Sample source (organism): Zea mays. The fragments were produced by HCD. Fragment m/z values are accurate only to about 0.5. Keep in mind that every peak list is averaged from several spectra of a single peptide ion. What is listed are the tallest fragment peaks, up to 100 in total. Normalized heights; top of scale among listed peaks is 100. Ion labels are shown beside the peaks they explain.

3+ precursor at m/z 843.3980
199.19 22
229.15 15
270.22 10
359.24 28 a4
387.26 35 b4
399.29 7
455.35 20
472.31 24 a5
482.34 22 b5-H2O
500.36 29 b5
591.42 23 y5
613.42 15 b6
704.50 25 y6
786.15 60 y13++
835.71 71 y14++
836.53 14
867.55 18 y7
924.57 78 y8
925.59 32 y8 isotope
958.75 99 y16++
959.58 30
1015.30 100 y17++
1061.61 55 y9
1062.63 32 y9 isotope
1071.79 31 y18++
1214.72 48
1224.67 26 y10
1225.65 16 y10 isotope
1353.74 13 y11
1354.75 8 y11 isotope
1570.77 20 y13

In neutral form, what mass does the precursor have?
Mass (neutral) 2527.172 Da, computed as (m/z − 1.00728) × 3.

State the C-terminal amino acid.
R (arginine).

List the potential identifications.
TGDLLLMDVGC(cam)EYHGYLSDLTR
Assignment confidence: 99%
Runners-up: none in contention

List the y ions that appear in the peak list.
y5, y6, y7, y8, y9, y10, y11, y13, y14, y16, y17 and y18.

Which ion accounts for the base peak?
Peak at m/z 1015.30, assigned y17++: the last 17 residues (LMDVGCEYHGYLSDLTR), charge 2+.

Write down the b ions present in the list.
b4, b5 and b6.

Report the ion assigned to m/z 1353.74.
m/z 1353.74 is assigned as y11, that is, the last 11 residues (EYHGYLSDLTR), charge 1+.